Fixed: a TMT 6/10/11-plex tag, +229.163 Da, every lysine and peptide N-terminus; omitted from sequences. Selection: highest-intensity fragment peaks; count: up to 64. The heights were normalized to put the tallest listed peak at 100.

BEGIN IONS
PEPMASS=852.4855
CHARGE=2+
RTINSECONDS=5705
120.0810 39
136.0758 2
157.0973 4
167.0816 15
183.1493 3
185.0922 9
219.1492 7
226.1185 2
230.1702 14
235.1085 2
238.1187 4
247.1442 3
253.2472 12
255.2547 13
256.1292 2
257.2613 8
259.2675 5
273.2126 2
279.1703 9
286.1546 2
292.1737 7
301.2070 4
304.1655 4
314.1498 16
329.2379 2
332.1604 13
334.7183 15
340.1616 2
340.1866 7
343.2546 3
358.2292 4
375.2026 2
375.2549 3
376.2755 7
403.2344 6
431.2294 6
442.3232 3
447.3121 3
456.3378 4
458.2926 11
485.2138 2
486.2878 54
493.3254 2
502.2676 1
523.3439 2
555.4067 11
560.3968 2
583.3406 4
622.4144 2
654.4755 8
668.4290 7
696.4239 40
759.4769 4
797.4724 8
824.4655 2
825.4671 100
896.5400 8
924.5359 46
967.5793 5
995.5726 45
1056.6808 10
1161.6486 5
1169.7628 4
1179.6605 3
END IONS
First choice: AGQPIEVAPSFVFL
Confidence: secure, 99%
Not ruled out: none
Elemental formula: C79[13C]4H127N16[15N]O21 | Calculated monoisotopic mass: 1702.9497 Da | Precursor mass error: +4.0 ppm | Matched intensity: 76% | Source protein: NADPH-dependent aldehyde reductase 1 (KIW84_030484, A0A9D4XPH4) | Position in protein: 256-269 | Taxon: Pisum sativum | Observed mass: 1702.956 Da | Termini: one end was not made by the enzyme | Residues the ladder does not order: P9-S10, F11-V12, F13-L14
What each peak is: immonium F (120.0810), int(PS-28) (157.0973), int(PS-18) (167.0816), int(PS) (185.0922), int(FV-28) (219.1492), int(QP) (226.1185), cleaved tag (230.1702), int(SF) (235.1085), int(APS-18) (238.1187), int(FV) (247.1442), int(APS) (256.1292), a1 (273.2126), y2 (279.1703), b1 (301.2070), int(PSF-18) (314.1498), int(PSF) (332.1604), int(PIE) (340.1866), b2 (358.2292), int(PSFV) (431.2294), a3 (458.2926), b3 (486.2878), b4 (583.3406), a5 (668.4290), b5 (696.4239), a6 (797.4724), b6 (825.4671), a7 (896.5400), b7 (924.5359), a8 (967.5793), b8 (995.5726), b10-18 (1161.6486), b10 (1179.6605)

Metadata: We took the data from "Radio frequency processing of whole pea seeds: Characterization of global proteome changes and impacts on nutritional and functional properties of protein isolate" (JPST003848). Source species: Lathyrus oleraceus subsp. oleraceus. Recorded for this sample: material: seed protein isolate. The digestion used trypsin. Tandem mass spectra were obtained on Q Exactive.